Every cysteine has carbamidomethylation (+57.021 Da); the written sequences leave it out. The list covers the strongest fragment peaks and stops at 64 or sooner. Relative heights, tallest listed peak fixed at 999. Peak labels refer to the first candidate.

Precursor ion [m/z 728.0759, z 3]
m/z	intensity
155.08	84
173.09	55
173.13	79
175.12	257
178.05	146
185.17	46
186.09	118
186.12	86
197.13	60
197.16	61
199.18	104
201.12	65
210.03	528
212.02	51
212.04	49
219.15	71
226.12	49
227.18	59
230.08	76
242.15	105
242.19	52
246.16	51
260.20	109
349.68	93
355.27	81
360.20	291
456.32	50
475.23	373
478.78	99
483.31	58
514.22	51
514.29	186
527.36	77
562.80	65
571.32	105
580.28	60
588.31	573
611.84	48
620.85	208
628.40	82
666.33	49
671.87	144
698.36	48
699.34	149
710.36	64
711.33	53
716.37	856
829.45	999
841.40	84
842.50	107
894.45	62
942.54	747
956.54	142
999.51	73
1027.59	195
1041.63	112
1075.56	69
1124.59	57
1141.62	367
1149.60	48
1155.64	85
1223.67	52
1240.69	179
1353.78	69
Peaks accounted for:
* 175.12 = y1 +R
* 246.16 = y2 +A
* 360.20 = y3 +N
* 475.23 = y4 +D
* 588.31 = y5 +I
* 716.37 = y6 +Q
* 829.45 = y7 +L
* 942.54 = y8 +L
* 1155.64 = y10 +NV
* 242.19 = b2 +KI
* 355.27 = b3 +L
* 456.32 = b4 +T
* 527.36 = b5 +A
* 628.40 = b6 +T
* 842.50 = b8 +VD
* 956.54 = b9 +N
* 478.78 = b9++
* 1027.59 = b10 +A
* 514.29 = b10++
* 1141.62 = b11 +N
* 571.32 = b11++
* 1240.69 = b12 +V
* 620.85 = b12++
* 1353.78 = b13 +L
* 698.36 = y6-H2O
* 699.34 = y6-NH3
* 349.68 = y6-H2O++
* 1124.59 = b11-NH3
* 562.80 = b11-NH3++
* 1223.67 = b12-NH3
* 611.84 = b12-H2O++
* 155.08 = internal TA-H2O
* 173.09 = internal TA
* 173.13 = internal TV-CO
* 186.09 = internal NA
* 199.18 = internal IL-CO
* 201.12 = internal TV
* 227.18 = internal IL
* 230.08 = internal DN
* 242.15 = internal LQ
Peptide: KILTATVDNANVLLQIDNAR
Confidence: almost certain
Modified residues: none; Bonds covered: 17 of 19; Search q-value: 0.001; Species: Homo sapiens; Termini: one end was not made by the enzyme; Residues whose order the peaks leave open: K1-I2, V7-D8

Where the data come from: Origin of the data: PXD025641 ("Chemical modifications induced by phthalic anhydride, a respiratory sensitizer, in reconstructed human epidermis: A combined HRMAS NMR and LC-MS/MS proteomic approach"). Source organism: Homo sapiens. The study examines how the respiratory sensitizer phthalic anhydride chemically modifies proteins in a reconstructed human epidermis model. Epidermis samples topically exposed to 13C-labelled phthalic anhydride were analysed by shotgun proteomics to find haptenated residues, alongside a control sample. Recorded for this sample: material: reconstructed human epidermis. The proteins had been digested by trypsin. The mass spectrometer was Q Exactive HF.